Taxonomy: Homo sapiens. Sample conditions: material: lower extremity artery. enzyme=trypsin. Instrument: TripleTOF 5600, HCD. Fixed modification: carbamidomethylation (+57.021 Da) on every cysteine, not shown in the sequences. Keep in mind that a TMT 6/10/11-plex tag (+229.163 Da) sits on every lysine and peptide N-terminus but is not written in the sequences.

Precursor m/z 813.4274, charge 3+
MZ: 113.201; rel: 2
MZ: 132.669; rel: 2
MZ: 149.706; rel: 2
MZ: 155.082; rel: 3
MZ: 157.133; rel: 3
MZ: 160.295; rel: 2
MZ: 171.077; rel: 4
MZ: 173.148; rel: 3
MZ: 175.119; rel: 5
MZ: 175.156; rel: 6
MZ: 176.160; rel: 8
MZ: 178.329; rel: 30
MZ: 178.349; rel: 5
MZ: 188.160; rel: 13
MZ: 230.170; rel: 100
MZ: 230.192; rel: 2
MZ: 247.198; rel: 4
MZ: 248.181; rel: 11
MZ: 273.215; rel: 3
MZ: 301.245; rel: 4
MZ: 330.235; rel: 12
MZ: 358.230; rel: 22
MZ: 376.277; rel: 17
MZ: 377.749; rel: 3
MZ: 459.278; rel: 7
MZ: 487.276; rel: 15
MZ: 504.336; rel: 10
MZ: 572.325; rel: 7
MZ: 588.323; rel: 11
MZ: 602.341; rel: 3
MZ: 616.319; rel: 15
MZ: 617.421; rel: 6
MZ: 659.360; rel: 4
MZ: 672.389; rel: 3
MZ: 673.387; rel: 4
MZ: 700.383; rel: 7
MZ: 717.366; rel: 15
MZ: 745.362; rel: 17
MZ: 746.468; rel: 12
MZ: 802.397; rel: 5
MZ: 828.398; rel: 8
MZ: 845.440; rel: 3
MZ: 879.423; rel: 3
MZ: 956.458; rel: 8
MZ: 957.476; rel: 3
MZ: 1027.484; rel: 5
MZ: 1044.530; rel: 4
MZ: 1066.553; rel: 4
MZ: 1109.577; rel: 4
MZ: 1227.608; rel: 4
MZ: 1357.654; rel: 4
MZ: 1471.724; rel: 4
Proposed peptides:
  QEEEM(+15.99)QAKEDELQK [confident]
PTMs: oxidation on M5
Molecular formula: C94[13C]12H175N22[15N]3O37S
Error: -0.5 ppm
Share of listed intensity explained: 60%
Cleavages seen: 8 of 13
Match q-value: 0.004
Source protein: Myosin-11 (MYH11, P35749)
Taxon: Homo sapiens
Stretches of unproven order: M5-D10
Peak assignments:
m/z 230.17: intact tag
m/z 330.24: a_1+
m/z 358.23: b_1+
m/z 376.28: y_1+
m/z 459.28: a_2+
m/z 487.28: b_2+
m/z 504.34: y_2+
m/z 588.32: a_3+
m/z 602.34: internal KED
m/z 616.32: b_3+
m/z 617.42: y_3+
m/z 717.37: a_4+
m/z 745.36: b_4+
m/z 746.47: y_4+
m/z 828.40: b_5-CH4SO+
m/z 956.46: b_6-CH4SO+